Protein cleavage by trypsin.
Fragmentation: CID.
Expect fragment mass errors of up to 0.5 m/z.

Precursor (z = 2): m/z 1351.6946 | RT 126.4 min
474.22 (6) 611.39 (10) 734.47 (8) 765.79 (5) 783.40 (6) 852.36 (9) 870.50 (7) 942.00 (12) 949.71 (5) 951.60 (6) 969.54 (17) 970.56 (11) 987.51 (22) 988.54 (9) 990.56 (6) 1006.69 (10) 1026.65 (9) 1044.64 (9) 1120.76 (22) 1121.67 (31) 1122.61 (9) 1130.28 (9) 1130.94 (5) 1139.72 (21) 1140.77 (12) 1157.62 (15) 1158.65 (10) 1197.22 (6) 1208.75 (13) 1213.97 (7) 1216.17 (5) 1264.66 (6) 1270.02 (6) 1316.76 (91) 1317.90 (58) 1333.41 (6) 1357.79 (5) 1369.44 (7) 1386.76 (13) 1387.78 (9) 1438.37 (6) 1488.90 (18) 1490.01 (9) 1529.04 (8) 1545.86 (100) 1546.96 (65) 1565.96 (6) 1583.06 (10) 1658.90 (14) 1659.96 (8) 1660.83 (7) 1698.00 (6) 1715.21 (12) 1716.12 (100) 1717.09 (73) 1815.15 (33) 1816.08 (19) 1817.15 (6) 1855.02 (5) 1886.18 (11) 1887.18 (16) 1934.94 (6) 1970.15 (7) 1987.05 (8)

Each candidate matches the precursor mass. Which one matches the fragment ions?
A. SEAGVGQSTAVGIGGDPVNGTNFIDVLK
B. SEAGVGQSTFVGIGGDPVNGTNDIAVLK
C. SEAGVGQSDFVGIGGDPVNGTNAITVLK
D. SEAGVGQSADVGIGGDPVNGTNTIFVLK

The answer is A. Ion matches (b and y): 20 for A, 7 for B, 2 for C and 2 for D.

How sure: 0.90
Annotation: 474.22 y4 | 611.39 b7-H2O | 734.47 y6 | 870.50 b10-H2O | 949.71 y8 | 969.54 b11-H2O | 987.51 b11 | 988.54 b11 13C | 1006.69 y9 | 1026.65 b12-H2O | 1044.64 b12 | 1120.76 y10 | 1130.28 y23++ | 1139.72 b13-H2O | 1157.62 b13 | 1158.65 b13 13C | 1316.76 y12 | 1317.90 y12 13C | 1386.76 b16 | 1387.78 b16 13C | 1488.90 y14 | 1490.01 y14 13C | 1545.86 y15 | 1546.96 y15 13C | 1565.96 b18-NH3 | 1583.06 b18 | 1658.90 y16 | 1659.96 y16 13C | 1698.00 y17-H2O | 1716.12 y17 | 1717.09 y17 13C | 1815.15 y18 | 1816.08 y18 13C | 1855.02 b21 | 1886.18 y19 | 1970.15 y20-NH3 | 1987.05 y20